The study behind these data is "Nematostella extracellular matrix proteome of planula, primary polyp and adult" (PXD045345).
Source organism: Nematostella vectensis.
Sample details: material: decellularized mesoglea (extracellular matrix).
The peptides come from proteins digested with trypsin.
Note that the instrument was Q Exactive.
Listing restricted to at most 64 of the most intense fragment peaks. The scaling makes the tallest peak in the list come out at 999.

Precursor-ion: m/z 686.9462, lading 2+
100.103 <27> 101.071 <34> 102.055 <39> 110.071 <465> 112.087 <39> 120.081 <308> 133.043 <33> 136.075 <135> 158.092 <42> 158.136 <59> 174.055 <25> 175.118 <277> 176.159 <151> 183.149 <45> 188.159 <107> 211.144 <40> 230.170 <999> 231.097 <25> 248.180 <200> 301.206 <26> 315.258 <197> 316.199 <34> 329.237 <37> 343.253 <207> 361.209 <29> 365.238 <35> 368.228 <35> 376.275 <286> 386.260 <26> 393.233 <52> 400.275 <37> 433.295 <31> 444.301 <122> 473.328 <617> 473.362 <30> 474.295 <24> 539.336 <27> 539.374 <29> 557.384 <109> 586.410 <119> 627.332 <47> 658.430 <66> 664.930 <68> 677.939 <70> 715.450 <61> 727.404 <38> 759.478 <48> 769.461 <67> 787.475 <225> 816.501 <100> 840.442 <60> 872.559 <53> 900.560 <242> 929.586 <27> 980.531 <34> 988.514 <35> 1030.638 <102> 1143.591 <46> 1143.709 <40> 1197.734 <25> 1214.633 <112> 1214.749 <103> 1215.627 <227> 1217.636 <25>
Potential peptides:
#1 (tmt)-LTLTELPK(tmt): 99%
PTMs: a TMT 6/10/11-plex tag on the N-terminus and a TMT 6/10/11-plex tag on K8; Chemical formula: C58[13C]8H115N11[15N]2O17; Calculated monoisotopic mass: 1371.8743 Da; Error: +2.6 ppm; Cleavages seen: 7 of 7; Source protein: non-specific serine/threonine protein kinase (NEMVEDRAFT_v1g135193, A7SWE1); Location: 210-217; Protein's organism: Nematostella vectensis; Residues whose order the peaks leave open: none
Fragment annotation:
m/z 376.275: y1 +K(tmt)
m/z 473.328: y2 +P
m/z 586.410: y3 +L
m/z 715.450: y4 +E
m/z 816.501: y5 +T
m/z 929.586: y6 +L
m/z 1030.638: y7 +T
m/z 343.253: b1 +(tmt)-L
m/z 444.301: b2 +T
m/z 557.384: b3 +L
m/z 658.430: b4 +T
m/z 787.475: b5 +E
m/z 900.560: b6 +L
m/z 539.374: b3-H2O
m/z 769.461: b5-H2O
m/z 315.258: a1
m/z 759.478: a5
m/z 872.559: a6
m/z 677.939: precursor-H2O^2
m/z 102.055: imm E
m/z 230.170: intact tag